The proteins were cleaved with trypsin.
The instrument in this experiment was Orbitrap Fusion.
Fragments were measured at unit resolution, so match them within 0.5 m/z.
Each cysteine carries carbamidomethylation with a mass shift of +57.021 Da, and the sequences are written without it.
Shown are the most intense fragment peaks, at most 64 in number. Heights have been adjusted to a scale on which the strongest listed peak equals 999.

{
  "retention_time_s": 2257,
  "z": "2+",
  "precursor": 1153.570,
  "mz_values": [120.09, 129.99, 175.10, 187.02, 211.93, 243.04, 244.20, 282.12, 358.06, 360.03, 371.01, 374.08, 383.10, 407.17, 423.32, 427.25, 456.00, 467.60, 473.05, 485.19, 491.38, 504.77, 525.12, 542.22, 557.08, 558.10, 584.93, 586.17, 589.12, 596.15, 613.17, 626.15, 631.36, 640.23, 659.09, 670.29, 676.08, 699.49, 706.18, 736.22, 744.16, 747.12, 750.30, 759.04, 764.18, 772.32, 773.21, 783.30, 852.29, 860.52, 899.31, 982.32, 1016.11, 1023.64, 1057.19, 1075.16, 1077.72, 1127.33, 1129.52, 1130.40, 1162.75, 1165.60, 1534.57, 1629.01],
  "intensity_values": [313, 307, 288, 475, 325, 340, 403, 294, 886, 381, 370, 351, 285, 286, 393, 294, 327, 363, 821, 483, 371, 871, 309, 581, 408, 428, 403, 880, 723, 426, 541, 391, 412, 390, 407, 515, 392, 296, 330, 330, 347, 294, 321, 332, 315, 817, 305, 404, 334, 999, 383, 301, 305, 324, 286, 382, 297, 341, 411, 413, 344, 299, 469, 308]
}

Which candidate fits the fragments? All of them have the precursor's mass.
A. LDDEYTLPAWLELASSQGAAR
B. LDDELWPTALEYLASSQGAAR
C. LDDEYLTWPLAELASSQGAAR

Answer: B
Matched b and y ions: 8 for A, 12 for B and 8 for C.

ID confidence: 99%
Peak assignments:
860.52: y9
586.17: b5
473.05: b4
772.32: b6
589.12: y6
1534.57: y15
676.08: y7
374.08: y4
1023.64: y10
773.21: b6 isotope
747.12: y8
175.10: y1